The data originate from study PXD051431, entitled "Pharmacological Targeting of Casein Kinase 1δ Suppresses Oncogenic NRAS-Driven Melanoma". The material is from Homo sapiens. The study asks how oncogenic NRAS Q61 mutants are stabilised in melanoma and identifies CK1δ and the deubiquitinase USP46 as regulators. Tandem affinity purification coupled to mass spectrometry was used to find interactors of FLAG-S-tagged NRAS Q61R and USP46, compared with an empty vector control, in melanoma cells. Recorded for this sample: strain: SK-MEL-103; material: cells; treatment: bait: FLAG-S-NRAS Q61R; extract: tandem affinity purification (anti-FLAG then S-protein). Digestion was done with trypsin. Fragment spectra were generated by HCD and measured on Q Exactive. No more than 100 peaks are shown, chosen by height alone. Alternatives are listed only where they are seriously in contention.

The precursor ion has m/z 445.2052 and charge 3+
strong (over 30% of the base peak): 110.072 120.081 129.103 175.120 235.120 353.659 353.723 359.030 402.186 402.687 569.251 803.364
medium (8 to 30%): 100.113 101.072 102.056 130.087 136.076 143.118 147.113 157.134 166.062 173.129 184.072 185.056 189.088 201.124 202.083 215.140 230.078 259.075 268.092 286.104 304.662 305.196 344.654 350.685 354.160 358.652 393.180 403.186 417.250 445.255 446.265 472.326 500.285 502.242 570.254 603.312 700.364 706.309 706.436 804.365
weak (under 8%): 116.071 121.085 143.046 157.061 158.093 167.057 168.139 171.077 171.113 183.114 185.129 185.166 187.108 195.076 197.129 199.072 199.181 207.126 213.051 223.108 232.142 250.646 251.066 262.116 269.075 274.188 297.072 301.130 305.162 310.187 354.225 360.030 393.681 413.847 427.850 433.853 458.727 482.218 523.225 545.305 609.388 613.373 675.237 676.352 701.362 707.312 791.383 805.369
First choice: NDTSLPHSC(cam)FR
Confidence in the match: confident, 99%
Modifications: carbamidomethylation on C9
Calculated mass: 1332.5881 Da
Error: +4.3 ppm
Matched intensity: 44%
Cleavages seen: 8 of 10
Source protein: Unconventional myosin-Ib (MYO1B, O43795)
Termini: one end was not made by the enzyme
Ions assigned:
110.072	imm. H
120.081	imm. F
121.085	imm. F M+1
158.093	y1-NH3
175.120	y1
202.083	a2
213.051	b2-NH3
230.078	b2
344.654	y5-H2O++
353.659	y5++
354.160	y5++ M+1
393.180	y6-H2O++
393.681	y6-H2O++ M+1
402.186	y6++
402.687	y6++ M+1
403.186	y6++ M+2
458.727	y7++
482.218	y3
502.242	y8++
569.251	y4
570.254	y4 M+1
706.309	y5
707.312	y5 M+1
803.364	y6
804.365	y6 M+1
805.369	y6 M+2